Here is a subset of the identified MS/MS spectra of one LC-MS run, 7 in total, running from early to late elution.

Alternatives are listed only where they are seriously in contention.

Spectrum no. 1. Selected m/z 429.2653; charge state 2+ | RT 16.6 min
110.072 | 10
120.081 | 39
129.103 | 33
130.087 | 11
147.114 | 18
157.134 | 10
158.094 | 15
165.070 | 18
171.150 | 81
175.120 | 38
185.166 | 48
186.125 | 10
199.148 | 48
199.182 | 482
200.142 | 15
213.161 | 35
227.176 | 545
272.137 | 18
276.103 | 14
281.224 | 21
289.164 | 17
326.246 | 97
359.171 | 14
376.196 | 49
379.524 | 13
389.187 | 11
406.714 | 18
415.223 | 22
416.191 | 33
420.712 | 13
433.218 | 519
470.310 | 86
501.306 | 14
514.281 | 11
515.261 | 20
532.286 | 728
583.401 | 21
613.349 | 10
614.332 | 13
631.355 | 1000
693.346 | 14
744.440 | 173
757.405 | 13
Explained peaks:
m/z 631.36: y7
m/z 532.29: y6
m/z 227.18: b2
m/z 433.22: y5
m/z 199.18: a2
m/z 744.44: y8
m/z 326.25: b3
m/z 376.20: y4
m/z 185.17: int LV-CO
m/z 175.12: y1
m/z 213.16: int LV
m/z 416.19: y5-NH3
m/z 515.26: y6-NH3
m/z 272.14: y3-NH3
m/z 289.16: y3
m/z 158.09: y1-NH3
m/z 359.17: y4-NH3
m/z 614.33: y7-NH3
m/z 514.28: y6-H2O
m/z 613.35: y7-H2O
Candidate peptides:
  ILVVGSGGR (high, 99%)

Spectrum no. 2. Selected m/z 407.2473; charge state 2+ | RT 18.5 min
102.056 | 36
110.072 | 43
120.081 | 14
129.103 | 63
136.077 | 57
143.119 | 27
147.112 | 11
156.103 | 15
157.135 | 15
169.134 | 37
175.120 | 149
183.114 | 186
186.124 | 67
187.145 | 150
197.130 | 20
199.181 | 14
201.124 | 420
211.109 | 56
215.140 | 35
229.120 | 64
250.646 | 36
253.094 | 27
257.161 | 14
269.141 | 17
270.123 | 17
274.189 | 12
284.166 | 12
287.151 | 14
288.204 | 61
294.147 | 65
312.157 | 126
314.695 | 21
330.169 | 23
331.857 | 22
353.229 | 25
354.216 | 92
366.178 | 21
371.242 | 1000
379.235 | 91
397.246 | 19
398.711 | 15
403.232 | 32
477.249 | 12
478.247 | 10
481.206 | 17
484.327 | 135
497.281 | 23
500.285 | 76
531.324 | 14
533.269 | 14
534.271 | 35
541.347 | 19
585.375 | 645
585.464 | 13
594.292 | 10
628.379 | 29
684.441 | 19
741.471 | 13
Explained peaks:
m/z 371.24: y3
m/z 585.38: y5
m/z 201.12: a2
m/z 187.15: int TI-CO
m/z 175.12: y1
m/z 484.33: y4
m/z 312.16: b3-H2O
m/z 354.22: y3-NH3
m/z 229.12: b2
m/z 211.11: b2-H2O
m/z 169.13: int PV-CO
m/z 102.06: a1
m/z 215.14: int TI
m/z 353.23: y3-H2O
m/z 330.17: b3
m/z 197.13: int PV
m/z 684.44: y6
m/z 257.16: y2-NH3
m/z 274.19: y2
Candidate peptides:
  EVTIPVR (high, 99%)
Further peaks fit a co-eluting peptide: DIHDIPKDLR [z=3] - y2 288.20, b3 366.18, y3 403.23, b4 481.21, b5 594.29, y5 628.38, y6 741.47

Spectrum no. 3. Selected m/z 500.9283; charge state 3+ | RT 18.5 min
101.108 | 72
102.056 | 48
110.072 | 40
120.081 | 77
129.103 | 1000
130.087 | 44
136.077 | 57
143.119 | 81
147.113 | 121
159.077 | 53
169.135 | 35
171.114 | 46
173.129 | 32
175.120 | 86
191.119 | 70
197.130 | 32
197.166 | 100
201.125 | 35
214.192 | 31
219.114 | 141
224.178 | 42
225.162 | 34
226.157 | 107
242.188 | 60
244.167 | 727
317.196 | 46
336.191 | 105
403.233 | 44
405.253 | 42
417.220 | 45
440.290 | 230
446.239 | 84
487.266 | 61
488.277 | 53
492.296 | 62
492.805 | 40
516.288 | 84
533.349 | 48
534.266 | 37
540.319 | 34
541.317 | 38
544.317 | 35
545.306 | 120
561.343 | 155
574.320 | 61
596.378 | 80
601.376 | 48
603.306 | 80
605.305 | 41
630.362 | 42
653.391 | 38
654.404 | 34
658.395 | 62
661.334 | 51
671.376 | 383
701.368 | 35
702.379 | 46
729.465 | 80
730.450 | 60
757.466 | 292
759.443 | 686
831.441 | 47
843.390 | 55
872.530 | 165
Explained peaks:
m/z 545.31: y5
m/z 175.12: y1
m/z 446.24: y4
m/z 101.11: immonium K
m/z 658.40: y6
m/z 843.39: b8
m/z 102.06: immonium E
m/z 317.20: y3
Candidate peptides:
  AGEEKAQEIVEAAR (fairly high, 90%)
Further peaks fit a co-eluting peptide: KIYGVPVPK [z=2] - y1 147.11, b2 242.19, y2 244.17, b3 405.25, y4 440.29, b5 561.34, y6 596.38, b7 757.47, y7 759.44, y8 872.53

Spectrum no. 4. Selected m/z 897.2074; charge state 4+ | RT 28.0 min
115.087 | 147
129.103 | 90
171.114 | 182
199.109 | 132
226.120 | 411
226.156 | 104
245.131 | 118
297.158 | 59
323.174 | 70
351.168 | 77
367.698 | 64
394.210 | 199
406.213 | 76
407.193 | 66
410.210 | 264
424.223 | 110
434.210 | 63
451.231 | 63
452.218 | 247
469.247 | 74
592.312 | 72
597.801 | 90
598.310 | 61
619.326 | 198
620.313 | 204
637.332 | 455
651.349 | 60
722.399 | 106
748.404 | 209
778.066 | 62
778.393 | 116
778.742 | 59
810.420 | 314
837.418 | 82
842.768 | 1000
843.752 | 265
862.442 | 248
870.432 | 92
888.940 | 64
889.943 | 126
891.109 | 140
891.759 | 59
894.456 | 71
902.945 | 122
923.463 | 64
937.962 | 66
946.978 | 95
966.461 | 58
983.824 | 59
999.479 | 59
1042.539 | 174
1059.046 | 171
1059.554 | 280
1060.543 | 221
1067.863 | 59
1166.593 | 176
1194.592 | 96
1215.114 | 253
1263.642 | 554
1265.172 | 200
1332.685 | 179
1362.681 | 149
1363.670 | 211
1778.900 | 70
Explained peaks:
m/z 842.77: y23^3
m/z 1263.64: y23^2
m/z 637.33: b7
m/z 226.12: b2
m/z 810.42: y22^3
m/z 1059.55: b31^3
m/z 410.21: y3
m/z 1215.11: y22^2
m/z 862.44: b9
m/z 452.22: b5-NH3
m/z 1060.54: b11
m/z 620.31: b7-NH3
m/z 394.21: int PAPQ
m/z 619.33: b7-H2O
m/z 171.11: int TP-CO
m/z 1332.69: y12
m/z 1166.59: y21^2
m/z 1042.54: b11-H2O
m/z 1362.68: y25^2
m/z 199.11: int TP
m/z 889.94: y16^2
m/z 245.13: int PF
m/z 778.39: y21^3 isotope
m/z 424.22: int PQPT
m/z 722.40: y6
m/z 226.16: int KP
m/z 837.42: y7
m/z 351.17: b4-NH3
m/z 469.25: b5
m/z 592.31: int PAPQPT
m/z 1778.90: y16
m/z 323.17: int PQP
m/z 451.23: b5-H2O
m/z 778.07: y21^3
m/z 651.35: int PPAQEK
m/z 297.16: b3
m/z 983.82: y27^3
m/z 966.46: y8
Candidate peptides:
  QPAATPAPQPTPPPAQEKPPHDGPLVEDSPKPFF (fairly high, 90%)

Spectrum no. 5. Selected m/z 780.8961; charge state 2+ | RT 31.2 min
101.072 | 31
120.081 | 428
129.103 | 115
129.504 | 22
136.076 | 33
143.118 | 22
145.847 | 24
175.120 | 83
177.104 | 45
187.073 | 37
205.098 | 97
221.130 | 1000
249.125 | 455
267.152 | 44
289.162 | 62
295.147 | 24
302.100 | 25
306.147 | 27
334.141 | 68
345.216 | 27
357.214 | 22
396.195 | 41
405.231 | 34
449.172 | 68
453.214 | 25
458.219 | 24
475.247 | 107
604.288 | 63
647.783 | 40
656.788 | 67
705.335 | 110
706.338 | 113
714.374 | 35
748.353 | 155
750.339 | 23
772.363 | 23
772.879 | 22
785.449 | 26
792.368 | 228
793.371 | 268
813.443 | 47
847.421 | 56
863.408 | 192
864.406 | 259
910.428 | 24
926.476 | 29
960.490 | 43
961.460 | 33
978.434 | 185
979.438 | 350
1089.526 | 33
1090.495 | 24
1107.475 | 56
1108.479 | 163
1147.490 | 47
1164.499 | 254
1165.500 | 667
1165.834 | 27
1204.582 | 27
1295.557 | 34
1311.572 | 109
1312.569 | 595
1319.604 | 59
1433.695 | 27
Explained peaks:
m/z 748.35: y6
m/z 175.12: y1
m/z 1319.60: y11
m/z 847.42: y7
m/z 813.44: b7
m/z 960.49: y8
m/z 714.37: b6
m/z 405.23: y3
m/z 1089.53: y9
m/z 1204.58: y10
m/z 785.45: a7
m/z 357.21: b3
Candidate peptides:
  KLDDELVPMDMVR (fairly high, 90%)
Further peaks fit a co-eluting peptide: TFFGEDASTEWNR [z=2] - b2 249.13, y2 289.16, b3 396.20, b4 453.21, y3 475.25, y4 604.29, y5 705.34, y6 792.37, y7 863.41, y8 978.43, y9 1107.48, y10 1164.50, y11 1311.57

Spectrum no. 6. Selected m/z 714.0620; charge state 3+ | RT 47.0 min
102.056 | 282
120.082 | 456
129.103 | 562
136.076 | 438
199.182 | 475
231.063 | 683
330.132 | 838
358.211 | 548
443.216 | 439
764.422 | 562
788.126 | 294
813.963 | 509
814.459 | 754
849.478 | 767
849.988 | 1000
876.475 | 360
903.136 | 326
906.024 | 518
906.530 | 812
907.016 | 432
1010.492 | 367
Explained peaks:
m/z 849.99: y15^2 isotope
m/z 330.13: b3
m/z 906.53: y16^2 isotope
m/z 849.48: y15^2
m/z 814.46: y14^2 isotope
m/z 231.06: b2
m/z 764.42: y13^2
m/z 129.10: y1-H2O
m/z 358.21: y3
m/z 906.02: y16^2
m/z 813.96: y14^2
m/z 120.08: immonium F
m/z 443.22: b4
Candidate peptides:
  DDVLAVWSGLRPLVFNPNK (fairly high, 90%)

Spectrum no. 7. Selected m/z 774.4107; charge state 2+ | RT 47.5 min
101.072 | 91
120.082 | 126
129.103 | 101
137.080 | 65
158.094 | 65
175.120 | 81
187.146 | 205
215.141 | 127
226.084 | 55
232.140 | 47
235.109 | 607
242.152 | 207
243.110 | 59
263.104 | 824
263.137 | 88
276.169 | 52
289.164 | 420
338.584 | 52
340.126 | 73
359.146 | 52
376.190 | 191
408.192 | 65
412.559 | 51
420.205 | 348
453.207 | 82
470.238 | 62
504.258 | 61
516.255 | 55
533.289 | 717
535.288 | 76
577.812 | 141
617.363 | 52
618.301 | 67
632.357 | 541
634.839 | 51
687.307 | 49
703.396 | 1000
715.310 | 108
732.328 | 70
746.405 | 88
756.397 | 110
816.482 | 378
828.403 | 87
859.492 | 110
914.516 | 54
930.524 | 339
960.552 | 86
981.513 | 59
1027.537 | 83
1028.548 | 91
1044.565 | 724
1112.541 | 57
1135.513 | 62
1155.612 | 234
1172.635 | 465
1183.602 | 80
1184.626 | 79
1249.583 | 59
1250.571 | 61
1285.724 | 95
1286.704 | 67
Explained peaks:
m/z 703.40: y7
m/z 263.10: b2
m/z 1044.57: y10
m/z 533.29: y5
m/z 235.11: a2
m/z 632.36: y6
m/z 1172.64: y11
m/z 289.16: y3
m/z 816.48: y8
m/z 420.21: y4
m/z 930.52: y9
m/z 1155.61: y11-NH3
m/z 242.15: int LQ
m/z 376.19: b3
m/z 120.08: immonium F
m/z 715.31: b6-NH3
m/z 1285.72: y12
m/z 101.07: immonium Q
m/z 1028.55: y10-NH3 isotope
m/z 828.40: b7-NH3
m/z 1027.54: y10-NH3
m/z 175.12: y1
m/z 732.33: b6
m/z 158.09: y1-NH3
m/z 470.24: int LQNN
m/z 243.11: int QN
m/z 634.84: y12-NH3^2
m/z 232.14: y2
Candidate peptides:
  DFLQNNLAVLMGGR (high, 99%)

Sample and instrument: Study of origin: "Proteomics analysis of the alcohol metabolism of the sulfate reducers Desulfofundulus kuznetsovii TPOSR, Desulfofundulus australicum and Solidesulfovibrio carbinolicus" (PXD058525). Sample conditions: material: cells; genotype: wild type; treatment: electron donor: methanol; dose: 20 mM; medium: sulfate basal medium with cobalt and vitamin B12; time: mid-exponential phase. Proteins were cut into peptides with trypsin. Fragmentation was carried out by HCD, with Orbitrap Exploris 480 as the instrument.